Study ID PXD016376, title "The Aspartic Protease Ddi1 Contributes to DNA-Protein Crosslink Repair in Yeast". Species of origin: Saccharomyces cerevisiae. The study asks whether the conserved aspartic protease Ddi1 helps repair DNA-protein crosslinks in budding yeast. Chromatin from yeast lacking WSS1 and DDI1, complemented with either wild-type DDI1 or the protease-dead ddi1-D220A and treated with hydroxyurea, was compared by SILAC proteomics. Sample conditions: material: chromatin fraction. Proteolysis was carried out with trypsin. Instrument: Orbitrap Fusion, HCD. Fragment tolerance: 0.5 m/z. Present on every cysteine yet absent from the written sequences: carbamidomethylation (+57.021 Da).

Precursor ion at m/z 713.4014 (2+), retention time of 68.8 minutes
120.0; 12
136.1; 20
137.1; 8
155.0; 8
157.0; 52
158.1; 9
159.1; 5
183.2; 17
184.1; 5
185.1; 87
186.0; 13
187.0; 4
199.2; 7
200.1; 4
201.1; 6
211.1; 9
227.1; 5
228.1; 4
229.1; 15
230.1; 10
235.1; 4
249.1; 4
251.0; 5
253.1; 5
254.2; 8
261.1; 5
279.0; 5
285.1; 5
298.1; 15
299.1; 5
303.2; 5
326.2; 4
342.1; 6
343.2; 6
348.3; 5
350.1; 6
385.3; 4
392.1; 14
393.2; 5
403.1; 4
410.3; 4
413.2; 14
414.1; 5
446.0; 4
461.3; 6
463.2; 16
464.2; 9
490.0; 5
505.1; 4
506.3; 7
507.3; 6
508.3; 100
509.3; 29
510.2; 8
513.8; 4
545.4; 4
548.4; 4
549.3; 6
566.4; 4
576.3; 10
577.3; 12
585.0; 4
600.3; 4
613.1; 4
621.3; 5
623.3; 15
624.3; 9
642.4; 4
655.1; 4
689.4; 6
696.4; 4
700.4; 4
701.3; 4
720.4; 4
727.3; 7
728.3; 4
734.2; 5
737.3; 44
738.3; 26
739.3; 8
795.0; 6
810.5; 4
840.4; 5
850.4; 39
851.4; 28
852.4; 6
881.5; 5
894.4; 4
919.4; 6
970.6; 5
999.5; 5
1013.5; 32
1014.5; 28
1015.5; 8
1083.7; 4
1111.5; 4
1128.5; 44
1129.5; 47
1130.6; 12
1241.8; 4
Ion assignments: y4 at 508.3; y5 +D at 623.3; y6 +N at 737.3; y7 +L at 850.4; y8 +Y at 1013.5; y9 +D at 1128.5; b4 at 413.2; b5 +Y at 576.3; b6 +L at 689.4; b9 +NDP at 1015.5; y6-NH3 at 720.4; a2 at 157.0; y1 or b2 at 185.1; y2 or b3 at 298.1; imm(Y) at 136.1; b4 isotope at 414.1; y4 isotope at 509.3; y6 isotope at 738.3
Proposed peptide: ALIDYLNDPLLR(+10)
Chance of being right: 99%
Elemental formula: C59[13C]6H106N12[15N]4O19
Calculated monoisotopic mass: 1424.7903 Da
Mass error: -1.4 ppm
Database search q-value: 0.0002
Taxon: Saccharomyces cerevisiae